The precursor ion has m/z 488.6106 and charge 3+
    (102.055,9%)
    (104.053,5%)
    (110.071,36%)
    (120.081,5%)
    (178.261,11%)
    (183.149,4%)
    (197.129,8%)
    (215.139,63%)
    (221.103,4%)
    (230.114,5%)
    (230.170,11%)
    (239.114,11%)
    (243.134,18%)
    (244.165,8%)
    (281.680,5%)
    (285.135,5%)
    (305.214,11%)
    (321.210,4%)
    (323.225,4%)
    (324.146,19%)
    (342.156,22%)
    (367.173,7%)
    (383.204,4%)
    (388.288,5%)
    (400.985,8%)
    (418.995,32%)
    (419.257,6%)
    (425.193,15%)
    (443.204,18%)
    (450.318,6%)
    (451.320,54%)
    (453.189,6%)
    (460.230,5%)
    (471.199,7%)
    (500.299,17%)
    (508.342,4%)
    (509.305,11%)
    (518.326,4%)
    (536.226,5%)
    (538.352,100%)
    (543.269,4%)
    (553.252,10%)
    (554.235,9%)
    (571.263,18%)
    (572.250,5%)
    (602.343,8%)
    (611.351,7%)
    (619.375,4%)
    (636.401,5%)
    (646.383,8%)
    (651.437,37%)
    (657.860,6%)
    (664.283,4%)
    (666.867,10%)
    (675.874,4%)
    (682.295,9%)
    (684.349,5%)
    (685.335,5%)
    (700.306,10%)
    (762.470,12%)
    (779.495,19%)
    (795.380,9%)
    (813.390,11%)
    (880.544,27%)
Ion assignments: 451.320 y1 +K[TMTpro] | 538.352 y2 +S | 651.437 y3 +I | 779.495 y4 +Q | 880.544 y5 +T | 509.305 y6²⁺ +H | 611.351 y8²⁺ +GF | 675.874 y9²⁺ +E | 243.134 b2 +LE | 685.335 b6 | 813.390 b7 +Q | 762.470 y4-NH3 | 500.299 y6-H2O²⁺ | 602.343 y8-H2O²⁺ | 666.867 y9-H2O²⁺ | 795.380 b7-H2O | 215.139 a2 | 221.103 internal HT-H2O | 230.114 internal TQ | 239.114 internal HT | 285.135 internal FH | 342.156 internal GFH | 367.173 internal HTQ | 443.204 internal GFHT | 471.199 internal EGFH | 102.055 immonium E | 110.071 immonium H | 120.081 immonium F | 305.214 cleaved tag
Best candidate: LEGFHTQISK[TMTpro]
Confidence: 0.99
Matched intensity: 67% | Cleavages seen: 8 of 9 | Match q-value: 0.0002

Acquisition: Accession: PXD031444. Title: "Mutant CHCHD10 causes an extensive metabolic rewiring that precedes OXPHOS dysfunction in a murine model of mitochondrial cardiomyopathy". Sampled organism(s): Mus musculus. Enzymatic digestion was performed using trypsin. The fragmentation method was HCD, and the measurements were made on Orbitrap Fusion Lumos.